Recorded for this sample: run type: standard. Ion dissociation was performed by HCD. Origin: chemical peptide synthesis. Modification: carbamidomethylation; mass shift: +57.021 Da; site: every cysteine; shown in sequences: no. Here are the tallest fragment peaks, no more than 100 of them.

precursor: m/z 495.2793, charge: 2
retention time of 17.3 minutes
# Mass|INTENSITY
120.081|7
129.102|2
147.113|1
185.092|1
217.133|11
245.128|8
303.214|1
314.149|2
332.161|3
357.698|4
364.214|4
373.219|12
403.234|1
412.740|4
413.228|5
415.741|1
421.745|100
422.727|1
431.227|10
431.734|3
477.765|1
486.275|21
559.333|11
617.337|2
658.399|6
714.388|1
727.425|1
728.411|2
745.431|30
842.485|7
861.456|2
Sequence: FPSVQQRK
Est. probability: 0.99
PTMs: none | Monoisotopic mass: 988.5454 Da | Bonds covered: 6 of 7 | Residues the ladder does not order: none
Matched peaks:
y1	147.113
y2	303.214
y4	559.333
y5	658.399
y6	745.431
y6²⁺	373.219
y7	842.485
y7²⁺	421.745
b2	245.128
b3	332.161
b4	431.227
y1-H2O	129.102
y6-H2O	727.425
y6-NH3	728.411
y6-H2O²⁺	364.214
y7-H2O²⁺	412.740
b3-H2O	314.149
a2	217.133
a4	403.234
p-H2O²⁺	486.275
internal PS	185.092
internal QQR	413.228
imm. F	120.081